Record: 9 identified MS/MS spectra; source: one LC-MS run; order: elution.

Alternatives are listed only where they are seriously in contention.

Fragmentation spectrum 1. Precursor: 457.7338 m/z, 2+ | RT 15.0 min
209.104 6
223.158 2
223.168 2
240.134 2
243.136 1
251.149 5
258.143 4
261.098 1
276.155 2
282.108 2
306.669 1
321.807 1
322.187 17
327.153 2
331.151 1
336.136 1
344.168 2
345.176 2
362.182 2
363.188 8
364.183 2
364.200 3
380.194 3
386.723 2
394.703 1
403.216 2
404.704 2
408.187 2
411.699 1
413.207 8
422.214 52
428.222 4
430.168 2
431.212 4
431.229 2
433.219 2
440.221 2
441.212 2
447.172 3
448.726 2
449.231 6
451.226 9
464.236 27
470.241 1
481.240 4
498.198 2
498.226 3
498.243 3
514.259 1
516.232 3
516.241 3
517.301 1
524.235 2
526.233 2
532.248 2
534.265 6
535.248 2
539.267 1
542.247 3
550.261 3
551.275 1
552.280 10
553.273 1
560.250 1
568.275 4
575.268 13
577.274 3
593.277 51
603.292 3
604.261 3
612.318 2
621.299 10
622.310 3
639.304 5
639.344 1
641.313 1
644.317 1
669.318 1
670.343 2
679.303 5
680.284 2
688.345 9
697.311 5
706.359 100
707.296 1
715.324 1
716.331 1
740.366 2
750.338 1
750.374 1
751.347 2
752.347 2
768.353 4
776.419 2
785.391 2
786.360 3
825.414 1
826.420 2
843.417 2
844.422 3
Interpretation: AHIETSEK
Probability: 0.99
Explained peaks:
706.359 → y6
422.214 → y7 2+
593.277 → y5
464.236 → y4
322.187 → b3
575.268 → y5-H2O
621.299 → b6-H2O
552.280 → b5
688.345 → y6-H2O
451.226 → b4
363.188 → y3
413.207 → y7-H2O 2+
534.265 → b5-H2O
209.104 → b2
639.304 → b6
251.149 → internal HI
481.240 → internal HIET
258.143 → y2-H2O
431.212 → internal IETS
768.353 → b7
447.172 → internal ETSE
380.194 → internal HIE
345.176 → y3-H2O
448.726 → prec-H2O 2+
362.182 → internal HIE-H2O
276.155 → y2
843.417 → y7
433.219 → b4-H2O
243.136 → internal IE
750.338 → b7-H2O
825.414 → y7-H2O

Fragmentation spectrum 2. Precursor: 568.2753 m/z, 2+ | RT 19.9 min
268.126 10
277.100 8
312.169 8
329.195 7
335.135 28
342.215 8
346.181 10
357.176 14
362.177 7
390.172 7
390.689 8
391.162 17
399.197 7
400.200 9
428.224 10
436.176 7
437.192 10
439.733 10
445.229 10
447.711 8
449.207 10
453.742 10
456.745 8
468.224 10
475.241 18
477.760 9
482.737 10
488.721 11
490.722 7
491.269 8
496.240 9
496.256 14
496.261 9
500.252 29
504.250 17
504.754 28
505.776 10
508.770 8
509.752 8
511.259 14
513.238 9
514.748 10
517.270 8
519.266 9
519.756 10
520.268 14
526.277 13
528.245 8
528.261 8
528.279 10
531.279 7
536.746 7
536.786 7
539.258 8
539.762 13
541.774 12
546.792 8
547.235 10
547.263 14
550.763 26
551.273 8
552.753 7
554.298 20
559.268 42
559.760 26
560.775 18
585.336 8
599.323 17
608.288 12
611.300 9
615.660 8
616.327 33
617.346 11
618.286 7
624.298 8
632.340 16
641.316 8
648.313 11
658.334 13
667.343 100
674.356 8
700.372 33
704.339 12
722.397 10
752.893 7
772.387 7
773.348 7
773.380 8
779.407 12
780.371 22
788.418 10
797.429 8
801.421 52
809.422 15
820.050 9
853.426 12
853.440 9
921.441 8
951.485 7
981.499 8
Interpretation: NGYTTVTSHR
Probability: 0.99
Explained peaks:
801.421 → y7
559.268 → prec-H2O 2+
700.372 → y6
500.252 → y4
335.135 → b3
559.760 → prec-NH3 2+
599.323 → y5
511.259 → y9 2+
482.737 → y8 2+
436.176 → b4
618.286 → b6-H2O

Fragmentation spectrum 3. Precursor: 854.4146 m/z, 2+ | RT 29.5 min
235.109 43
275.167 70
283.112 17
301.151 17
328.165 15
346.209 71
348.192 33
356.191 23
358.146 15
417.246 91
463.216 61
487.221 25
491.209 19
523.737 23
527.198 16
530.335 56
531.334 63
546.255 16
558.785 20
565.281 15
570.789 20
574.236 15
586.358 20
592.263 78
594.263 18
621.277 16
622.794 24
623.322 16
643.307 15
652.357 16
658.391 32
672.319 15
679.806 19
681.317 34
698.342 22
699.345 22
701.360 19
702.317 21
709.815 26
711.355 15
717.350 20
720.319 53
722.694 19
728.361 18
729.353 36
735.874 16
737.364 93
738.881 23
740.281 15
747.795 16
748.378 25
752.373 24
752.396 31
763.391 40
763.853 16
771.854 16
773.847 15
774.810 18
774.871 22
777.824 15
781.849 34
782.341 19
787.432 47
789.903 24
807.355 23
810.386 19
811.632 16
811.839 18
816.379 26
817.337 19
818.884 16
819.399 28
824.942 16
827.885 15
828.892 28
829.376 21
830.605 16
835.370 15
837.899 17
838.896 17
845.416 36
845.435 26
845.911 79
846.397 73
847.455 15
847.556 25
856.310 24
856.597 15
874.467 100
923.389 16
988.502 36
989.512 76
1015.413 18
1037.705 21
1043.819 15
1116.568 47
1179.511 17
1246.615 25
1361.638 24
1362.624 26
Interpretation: AYIDEQNSEQIAAQK
Probability: 0.99
Explained peaks:
874.467 → y8
737.364 → y13 2+
417.246 → y4
845.911 → prec-NH3 2+
592.263 → b5
346.209 → y3
275.167 → y2
463.216 → b4
530.335 → y5
720.319 → b6
1116.568 → y10
787.432 → y7
235.109 → b2
988.502 → y9
845.416 → prec-H2O 2+
348.192 → b3
658.391 → y6
1362.624 → b12
702.317 → b6-H2O
558.785 → y10 2+
810.386 → y14-NH3 2+
817.337 → b7-NH3
728.361 → y13-H2O 2+
818.884 → y14 2+
672.319 → y12-NH3 2+

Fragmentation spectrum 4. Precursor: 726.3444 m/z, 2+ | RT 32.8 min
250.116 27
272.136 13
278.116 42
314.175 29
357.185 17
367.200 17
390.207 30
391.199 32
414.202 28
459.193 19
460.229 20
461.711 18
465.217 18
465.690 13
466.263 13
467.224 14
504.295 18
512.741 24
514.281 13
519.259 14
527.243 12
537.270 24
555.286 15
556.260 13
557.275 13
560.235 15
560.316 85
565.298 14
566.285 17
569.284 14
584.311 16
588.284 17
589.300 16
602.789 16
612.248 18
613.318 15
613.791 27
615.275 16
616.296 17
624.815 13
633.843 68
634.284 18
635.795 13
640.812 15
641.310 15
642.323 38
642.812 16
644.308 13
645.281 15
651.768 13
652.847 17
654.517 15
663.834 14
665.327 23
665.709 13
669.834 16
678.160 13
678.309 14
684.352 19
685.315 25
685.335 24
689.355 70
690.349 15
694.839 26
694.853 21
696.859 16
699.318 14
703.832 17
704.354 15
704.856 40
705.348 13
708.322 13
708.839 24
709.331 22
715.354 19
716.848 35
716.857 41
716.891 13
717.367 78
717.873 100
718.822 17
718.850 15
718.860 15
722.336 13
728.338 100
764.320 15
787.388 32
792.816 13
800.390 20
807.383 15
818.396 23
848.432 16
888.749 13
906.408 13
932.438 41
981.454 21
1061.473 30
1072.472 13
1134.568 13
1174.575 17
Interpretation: NYLENEEGLTNR
Probability: 0.99
Explained peaks:
560.316 → y5
689.355 → y6
278.116 → b2
932.438 → y8
391.199 → b3
390.207 → y3
1061.473 → y9
250.116 → a2
818.396 → y7
800.390 → y7-H2O
634.284 → b5
1174.575 → y10
272.136 → y2-NH3

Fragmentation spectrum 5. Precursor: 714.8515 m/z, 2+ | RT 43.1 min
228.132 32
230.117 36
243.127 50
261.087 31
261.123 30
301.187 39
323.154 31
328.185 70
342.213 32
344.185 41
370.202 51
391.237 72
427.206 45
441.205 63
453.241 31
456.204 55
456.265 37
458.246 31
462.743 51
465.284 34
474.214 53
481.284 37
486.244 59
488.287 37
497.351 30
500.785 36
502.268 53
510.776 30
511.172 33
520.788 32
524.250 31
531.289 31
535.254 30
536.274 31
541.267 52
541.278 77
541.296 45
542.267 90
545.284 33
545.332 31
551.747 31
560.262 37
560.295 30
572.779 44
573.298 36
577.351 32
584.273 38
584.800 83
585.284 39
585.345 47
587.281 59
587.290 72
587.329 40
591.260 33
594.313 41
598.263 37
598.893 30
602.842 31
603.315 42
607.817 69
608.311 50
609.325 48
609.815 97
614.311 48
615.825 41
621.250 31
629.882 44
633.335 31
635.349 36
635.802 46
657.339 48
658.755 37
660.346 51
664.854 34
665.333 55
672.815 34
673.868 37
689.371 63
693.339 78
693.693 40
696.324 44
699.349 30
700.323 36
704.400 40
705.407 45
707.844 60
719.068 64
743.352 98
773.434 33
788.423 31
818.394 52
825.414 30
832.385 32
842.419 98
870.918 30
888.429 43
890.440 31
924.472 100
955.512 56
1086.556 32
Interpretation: GVGEMIVMAPDGPR
Probability: 0.90
Explained peaks:
842.419 → y8
743.352 → y7
541.278 → y5
587.290 → b6
955.512 → y9
474.214 → b5
608.311 → y11 2+
888.429 → b9
594.313 → y6-H2O
1086.556 → y10
524.250 → y5-NH3
825.414 → y8-NH3
535.254 → y10-NH3 2+

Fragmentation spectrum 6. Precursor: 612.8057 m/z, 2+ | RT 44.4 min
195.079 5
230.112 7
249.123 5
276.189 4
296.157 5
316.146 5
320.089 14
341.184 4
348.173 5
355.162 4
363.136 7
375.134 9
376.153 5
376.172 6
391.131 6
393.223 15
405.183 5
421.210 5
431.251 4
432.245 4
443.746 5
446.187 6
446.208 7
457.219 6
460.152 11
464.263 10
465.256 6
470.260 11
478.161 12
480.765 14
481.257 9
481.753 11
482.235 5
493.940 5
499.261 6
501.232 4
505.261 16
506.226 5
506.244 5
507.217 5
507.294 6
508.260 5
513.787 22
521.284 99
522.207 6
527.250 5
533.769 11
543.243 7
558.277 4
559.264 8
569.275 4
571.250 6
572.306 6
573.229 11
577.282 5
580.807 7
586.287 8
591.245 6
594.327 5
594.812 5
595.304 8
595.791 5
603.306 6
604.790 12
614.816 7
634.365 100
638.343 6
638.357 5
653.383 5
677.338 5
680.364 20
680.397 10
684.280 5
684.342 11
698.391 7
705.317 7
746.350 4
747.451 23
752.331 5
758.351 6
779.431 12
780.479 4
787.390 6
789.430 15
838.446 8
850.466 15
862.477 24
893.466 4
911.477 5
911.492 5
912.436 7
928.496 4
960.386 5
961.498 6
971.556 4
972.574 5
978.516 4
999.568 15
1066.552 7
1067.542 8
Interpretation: SAGM[+15.9949]DILGAAFR
Probability: 0.99
Explained peaks:
634.365 → y6
521.284 → y5
862.477 → y8
747.451 → y7
505.261 → y9 2+
393.223 → y3
320.089 → internal GM[+15.9949]D
478.161 → b5
460.152 → b5-H2O
533.769 → y10 2+
573.229 → b6-H2O
464.263 → y4
363.136 → b4
580.807 → prec-CH4SO 2+
391.131 → internal AGM[+15.9949]D
591.245 → b6
527.250 → b6-CH4SO
376.153 → internal M[+15.9949]DI
Probable second peptide in the scan: DMQAVFTIDGK (2+), giving b3 375.134, y4 432.245, y6 680.364, y7 779.431, y8 850.466

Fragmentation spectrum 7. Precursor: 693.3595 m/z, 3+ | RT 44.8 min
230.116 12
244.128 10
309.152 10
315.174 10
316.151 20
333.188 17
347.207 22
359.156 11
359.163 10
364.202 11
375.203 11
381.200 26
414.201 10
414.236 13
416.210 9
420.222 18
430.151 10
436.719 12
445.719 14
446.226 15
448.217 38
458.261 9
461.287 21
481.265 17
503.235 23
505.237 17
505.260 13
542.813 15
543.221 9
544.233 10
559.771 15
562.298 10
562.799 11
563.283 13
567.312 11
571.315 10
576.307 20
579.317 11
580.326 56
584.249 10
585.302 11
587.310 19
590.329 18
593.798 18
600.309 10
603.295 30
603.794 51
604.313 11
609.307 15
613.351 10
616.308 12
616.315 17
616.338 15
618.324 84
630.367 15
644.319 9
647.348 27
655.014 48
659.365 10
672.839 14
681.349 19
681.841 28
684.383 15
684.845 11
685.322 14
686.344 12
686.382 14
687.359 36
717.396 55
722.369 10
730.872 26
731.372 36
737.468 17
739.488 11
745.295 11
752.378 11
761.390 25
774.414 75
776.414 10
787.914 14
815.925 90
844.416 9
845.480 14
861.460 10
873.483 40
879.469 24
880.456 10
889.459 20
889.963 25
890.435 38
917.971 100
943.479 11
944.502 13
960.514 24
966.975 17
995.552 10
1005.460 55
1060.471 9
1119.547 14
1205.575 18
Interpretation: DKGFGIVGVSLDENADKWK
Probability: 0.99
Explained peaks:
917.971 → y17 2+
815.925 → y15 2+
618.324 → b6
774.414 → b8
1005.460 → y8
717.396 → b7
655.014 → y18 3+
873.483 → b9
448.217 → b4
890.435 → y7
731.372 → y13 2+ iso1
687.359 → prec-H2O 3+
603.295 → y10 2+
647.348 → y5
730.872 → y13 2+
381.200 → y6 2+
889.963 → y16 2+ iso1
761.390 → y6
960.514 → b10
503.235 → y8 2+
461.287 → y3
889.459 → y16 2+
316.151 → internal SLD
576.307 → y4
681.349 → y12 2+
420.222 → a4
1205.575 → y10
590.329 → a6
333.188 → y2
505.237 → b5
559.771 → y9 2+
446.226 → y7 2+ iso1
445.719 → y7 2+
436.719 → y7-H2O 2+
943.479 → b10-NH3
375.203 → internal GFGI
722.369 → y13-NH3 2+
244.128 → b2
880.456 → y16-H2O 2+
600.309 → b6-H2O
315.174 → y5-H2O 2+
644.319 → y11-NH3 2+

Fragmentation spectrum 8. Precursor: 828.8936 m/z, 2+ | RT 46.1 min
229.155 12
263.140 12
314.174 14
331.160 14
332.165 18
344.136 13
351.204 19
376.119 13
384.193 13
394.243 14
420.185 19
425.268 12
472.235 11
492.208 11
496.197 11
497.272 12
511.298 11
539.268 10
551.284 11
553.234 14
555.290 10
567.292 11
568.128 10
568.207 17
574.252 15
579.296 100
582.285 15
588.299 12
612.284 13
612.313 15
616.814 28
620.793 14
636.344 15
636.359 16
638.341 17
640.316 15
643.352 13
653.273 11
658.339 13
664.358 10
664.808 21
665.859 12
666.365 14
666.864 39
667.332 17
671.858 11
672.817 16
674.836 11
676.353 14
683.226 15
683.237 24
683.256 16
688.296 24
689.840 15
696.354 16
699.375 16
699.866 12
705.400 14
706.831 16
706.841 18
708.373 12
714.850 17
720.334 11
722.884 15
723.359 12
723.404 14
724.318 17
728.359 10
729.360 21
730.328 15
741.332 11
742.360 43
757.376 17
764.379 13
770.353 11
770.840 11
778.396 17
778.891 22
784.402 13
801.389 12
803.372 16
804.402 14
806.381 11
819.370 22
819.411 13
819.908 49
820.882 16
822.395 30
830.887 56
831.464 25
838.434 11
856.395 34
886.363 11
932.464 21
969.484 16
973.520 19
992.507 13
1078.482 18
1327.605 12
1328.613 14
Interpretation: VVMDENINYPMFGK
Probability: 0.99
Explained peaks:
579.296 → y5
742.360 → y6
856.395 → y7
688.296 → b6
420.185 → y7-NH3 2+
351.204 → y3
1078.482 → b9
969.484 → y8
574.252 → b5
1328.613 → y11 iso1
1327.605 → y11
801.389 → b7
770.353 → y13-H2O 2+
770.840 → y13-NH3 2+

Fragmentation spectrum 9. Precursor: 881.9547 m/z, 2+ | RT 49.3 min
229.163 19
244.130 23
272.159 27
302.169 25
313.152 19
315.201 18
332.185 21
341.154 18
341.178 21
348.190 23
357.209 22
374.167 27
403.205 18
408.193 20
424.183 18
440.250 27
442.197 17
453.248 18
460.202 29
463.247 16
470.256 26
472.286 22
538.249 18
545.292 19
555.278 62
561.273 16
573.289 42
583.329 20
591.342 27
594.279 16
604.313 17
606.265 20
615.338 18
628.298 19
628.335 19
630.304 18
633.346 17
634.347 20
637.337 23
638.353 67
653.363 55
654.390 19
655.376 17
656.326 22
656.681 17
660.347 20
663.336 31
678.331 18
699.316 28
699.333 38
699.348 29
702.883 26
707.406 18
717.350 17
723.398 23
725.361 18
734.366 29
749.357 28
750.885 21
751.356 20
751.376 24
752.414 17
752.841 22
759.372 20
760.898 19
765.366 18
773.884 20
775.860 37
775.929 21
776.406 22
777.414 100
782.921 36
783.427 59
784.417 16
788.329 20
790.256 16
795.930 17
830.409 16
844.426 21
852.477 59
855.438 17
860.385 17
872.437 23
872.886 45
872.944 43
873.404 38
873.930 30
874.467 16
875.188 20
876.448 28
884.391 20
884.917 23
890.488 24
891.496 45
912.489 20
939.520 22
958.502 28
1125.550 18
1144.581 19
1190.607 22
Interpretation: GDSVTIGGWIGETTTIR
Probability: 0.99
Explained peaks:
777.414 → y7
555.278 → b6-H2O
872.944 → prec-H2O 2+
573.289 → b6
873.404 → b9
460.202 → b5
591.342 → y5
272.159 → internal TIG
702.883 → y13 2+
890.488 → y8
472.286 → y4-H2O
1190.607 → y11
844.426 → y16-H2O 2+
545.292 → a6
630.304 → b7
442.197 → b5-H2O
752.414 → y14 2+
795.930 → y15 2+

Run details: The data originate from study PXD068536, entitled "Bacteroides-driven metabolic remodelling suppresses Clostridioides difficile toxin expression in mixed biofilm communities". Sample source (organism): Phocaeicola dorei CL02T00C15. The study asks how Bacteroides species change Clostridioides difficile toxin expression in mixed biofilms. Proteomics compares Phocaeicola (Bacteroides) dorei biofilms grown alone with biofilms co-cultured with C. difficile, three biological replicates each. Conditions of this sample: strain: CL02T00C15; medium: SAB+ broth. The proteins had been digested by trypsin. Acquired on timsTOF Pro.